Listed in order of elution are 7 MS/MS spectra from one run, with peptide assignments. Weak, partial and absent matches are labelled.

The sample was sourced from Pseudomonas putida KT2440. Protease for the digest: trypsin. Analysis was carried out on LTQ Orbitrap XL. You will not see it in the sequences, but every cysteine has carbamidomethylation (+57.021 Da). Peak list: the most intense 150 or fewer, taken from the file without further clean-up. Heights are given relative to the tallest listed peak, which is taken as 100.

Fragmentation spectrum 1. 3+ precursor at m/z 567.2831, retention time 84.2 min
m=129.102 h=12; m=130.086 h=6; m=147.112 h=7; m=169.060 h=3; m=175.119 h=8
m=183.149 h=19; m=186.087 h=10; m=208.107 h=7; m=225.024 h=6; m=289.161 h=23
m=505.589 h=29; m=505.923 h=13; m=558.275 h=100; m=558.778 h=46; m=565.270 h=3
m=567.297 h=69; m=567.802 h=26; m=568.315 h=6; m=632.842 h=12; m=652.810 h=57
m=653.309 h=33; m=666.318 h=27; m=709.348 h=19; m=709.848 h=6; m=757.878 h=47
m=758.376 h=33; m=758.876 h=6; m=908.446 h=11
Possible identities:
  ANPLTEQISGERDNR - high
Calculated mass: 1698.8285 Da
Bond coverage: 5 of 14
Fragment assignments:
m/z 652.810: y11 2+
m/z 757.878: y13 2+
m/z 758.376: y13 2+ isotope
m/z 653.309: y11 2+ isotope
m/z 505.589: y13 3+
m/z 289.161: y2
m/z 709.348: y12 2+
m/z 505.923: y13 3+ isotope
m/z 186.087: b2
m/z 175.119: y1
m/z 709.848: y12 2+ isotope
m/z 758.876: y13 2+ 2nd isotope
m/z 169.060: b2-NH3

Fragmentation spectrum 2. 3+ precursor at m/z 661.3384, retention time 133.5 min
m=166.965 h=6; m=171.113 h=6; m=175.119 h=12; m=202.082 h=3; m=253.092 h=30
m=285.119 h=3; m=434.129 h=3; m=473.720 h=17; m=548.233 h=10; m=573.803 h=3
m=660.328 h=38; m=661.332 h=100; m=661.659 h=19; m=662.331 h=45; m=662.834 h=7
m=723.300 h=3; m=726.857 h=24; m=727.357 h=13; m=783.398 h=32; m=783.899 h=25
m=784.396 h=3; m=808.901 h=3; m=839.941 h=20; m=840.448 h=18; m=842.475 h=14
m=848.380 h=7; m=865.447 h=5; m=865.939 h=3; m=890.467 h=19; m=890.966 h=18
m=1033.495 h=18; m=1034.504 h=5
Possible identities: unidentified

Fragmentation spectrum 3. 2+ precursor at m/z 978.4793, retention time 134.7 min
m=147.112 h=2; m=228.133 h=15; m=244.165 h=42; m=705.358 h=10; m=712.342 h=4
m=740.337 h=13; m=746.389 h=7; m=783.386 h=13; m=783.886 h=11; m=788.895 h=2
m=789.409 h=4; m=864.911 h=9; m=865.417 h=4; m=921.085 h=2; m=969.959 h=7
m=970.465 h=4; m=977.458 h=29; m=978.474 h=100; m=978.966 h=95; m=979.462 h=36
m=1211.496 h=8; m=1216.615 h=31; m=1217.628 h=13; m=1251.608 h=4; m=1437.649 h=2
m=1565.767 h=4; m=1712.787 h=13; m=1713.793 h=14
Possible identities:
  LNYPDHPSLVDGEFQPK - low
  LNYPDHPSLVDGQFEPK - very low
Fragment assignments, taking the likeliest candidate:
m/z 978.474: prec 2+
m/z 244.165: y2
m/z 1216.615: y11
m/z 228.133: b2
m/z 1713.793: b15 isotope
m/z 1712.787: b15
m/z 740.337: b6
m/z 1217.628: y11 isotope
m/z 783.386: y14 2+
m/z 783.886: y14 2+ isotope
m/z 705.358: y6
m/z 864.911: y15 2+
m/z 969.959: prec-NH3 2+
m/z 1251.608: b11
m/z 865.417: y15 2+ isotope
m/z 1565.767: y14
m/z 970.465: prec-NH3 2+ isotope
m/z 712.342: a6
m/z 1437.649: b13
m/z 147.112: y1

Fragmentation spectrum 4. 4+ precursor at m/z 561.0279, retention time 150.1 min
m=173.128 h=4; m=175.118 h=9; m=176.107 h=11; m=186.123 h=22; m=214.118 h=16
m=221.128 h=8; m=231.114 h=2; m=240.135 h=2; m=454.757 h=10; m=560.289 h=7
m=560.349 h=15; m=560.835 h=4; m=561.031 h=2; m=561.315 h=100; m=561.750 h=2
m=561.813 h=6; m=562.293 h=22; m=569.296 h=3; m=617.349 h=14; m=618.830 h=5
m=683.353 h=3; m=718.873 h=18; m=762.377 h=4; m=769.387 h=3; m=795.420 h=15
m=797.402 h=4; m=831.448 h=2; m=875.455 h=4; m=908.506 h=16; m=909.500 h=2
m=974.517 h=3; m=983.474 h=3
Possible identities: no peptide assigned

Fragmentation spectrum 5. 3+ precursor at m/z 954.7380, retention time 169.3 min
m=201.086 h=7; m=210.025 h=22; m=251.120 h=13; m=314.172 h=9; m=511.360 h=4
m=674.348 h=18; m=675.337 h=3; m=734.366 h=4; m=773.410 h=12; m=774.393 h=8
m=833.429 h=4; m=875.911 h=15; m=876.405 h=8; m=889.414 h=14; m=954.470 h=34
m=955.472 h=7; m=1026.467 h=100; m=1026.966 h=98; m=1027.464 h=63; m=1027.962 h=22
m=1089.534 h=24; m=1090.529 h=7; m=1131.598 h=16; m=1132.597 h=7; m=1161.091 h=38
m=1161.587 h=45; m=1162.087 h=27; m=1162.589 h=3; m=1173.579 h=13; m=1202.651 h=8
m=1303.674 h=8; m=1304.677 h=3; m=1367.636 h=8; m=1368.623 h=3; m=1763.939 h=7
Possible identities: unknown

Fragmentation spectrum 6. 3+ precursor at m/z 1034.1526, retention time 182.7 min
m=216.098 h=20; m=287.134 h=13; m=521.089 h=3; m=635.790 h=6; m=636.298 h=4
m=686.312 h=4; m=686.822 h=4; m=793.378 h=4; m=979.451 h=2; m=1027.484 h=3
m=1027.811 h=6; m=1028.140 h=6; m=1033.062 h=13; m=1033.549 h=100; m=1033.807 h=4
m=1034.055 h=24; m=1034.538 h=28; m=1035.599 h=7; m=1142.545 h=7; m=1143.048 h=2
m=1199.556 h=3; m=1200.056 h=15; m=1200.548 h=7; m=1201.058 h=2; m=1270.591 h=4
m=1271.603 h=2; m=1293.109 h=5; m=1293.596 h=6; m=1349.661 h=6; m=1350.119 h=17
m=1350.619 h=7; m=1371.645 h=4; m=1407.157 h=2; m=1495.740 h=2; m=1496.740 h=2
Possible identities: unidentified

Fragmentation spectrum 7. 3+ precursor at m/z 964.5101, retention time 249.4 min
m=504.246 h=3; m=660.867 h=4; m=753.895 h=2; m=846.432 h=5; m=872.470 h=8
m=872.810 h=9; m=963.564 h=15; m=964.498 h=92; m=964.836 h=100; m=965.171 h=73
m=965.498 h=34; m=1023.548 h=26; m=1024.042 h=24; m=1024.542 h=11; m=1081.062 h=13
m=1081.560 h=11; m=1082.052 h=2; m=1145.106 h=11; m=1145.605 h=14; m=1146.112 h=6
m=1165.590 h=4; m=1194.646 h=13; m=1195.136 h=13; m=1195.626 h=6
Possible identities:
  FEAGVVKDPITIDADATVRDLFELTR - low
Fragment assignments:
m/z 1023.548: y18 2+
m/z 1024.042: y18 2+ isotope
m/z 1145.605: y20 2+ isotope
m/z 1081.062: y19 2+
m/z 1194.646: y21 2+
m/z 1024.542: y18 2+ 2nd isotope
m/z 1145.106: y20 2+
m/z 1081.560: y19 2+ isotope
m/z 872.810: y24 3+ isotope
m/z 872.470: y24 3+
m/z 1146.112: y20 2+ 2nd isotope
m/z 846.432: b8
m/z 660.867: y11 2+
m/z 504.246: b5
m/z 753.895: y13 2+